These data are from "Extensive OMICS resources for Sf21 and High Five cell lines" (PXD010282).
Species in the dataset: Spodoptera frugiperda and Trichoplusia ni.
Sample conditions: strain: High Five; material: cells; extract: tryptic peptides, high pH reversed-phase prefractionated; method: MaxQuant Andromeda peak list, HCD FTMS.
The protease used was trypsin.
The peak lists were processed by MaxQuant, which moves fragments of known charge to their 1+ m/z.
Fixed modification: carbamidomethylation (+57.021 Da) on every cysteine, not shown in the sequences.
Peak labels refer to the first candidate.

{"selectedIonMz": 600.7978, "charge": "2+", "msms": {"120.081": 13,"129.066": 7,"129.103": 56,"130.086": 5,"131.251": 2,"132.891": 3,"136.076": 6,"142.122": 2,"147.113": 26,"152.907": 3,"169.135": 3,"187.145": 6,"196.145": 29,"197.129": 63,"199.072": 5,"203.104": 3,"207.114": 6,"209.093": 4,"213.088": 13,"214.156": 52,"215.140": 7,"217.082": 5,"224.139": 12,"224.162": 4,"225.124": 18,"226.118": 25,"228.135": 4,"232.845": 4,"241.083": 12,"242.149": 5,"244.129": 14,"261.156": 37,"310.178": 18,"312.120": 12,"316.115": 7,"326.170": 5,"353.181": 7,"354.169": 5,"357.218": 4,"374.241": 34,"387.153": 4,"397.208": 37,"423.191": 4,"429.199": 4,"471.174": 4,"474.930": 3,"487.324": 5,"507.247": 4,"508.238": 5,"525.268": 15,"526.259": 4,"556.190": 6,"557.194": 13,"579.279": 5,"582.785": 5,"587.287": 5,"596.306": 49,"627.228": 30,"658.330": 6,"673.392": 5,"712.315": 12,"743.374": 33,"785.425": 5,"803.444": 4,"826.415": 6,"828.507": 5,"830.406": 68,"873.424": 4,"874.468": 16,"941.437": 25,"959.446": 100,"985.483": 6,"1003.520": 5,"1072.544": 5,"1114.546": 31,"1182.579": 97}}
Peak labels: 147.11 y1 +K; 310.18 y2 +Y; 397.21 y3 +S; 525.27 y4 +Q; 596.31 y5 +A; 743.37 y6 +F; 830.41 y7 +S; 959.45 y8 +E; 1072.54 y9 +I; 242.15 b2 +QI; 129.10 y1-H2O; 130.09 y1-NH3; 508.24 y4-NH3; 579.28 y5-NH3; 941.44 y8-H2O; 224.14 b2-H2O; 225.12 b2-NH3; 353.18 b3-H2O; 354.17 b3-NH3; 587.29 b5-H2O; 214.16 a2; 199.07 internal ES-H2O; 217.08 internal ES; 120.08 immonium F; 136.08 immonium Y
Plausible peptides:
  QIESFAQSYK 99%
Modifications: none | Molecular formula: C54H81N13O18 | Calculated monoisotopic mass: 1199.5823 Da | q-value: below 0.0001 | Source protein: Ubiquitin-like modifier-activating enzyme ATG7 (LOC113503546, A0A7E5WKR8) | Position in protein: 43-52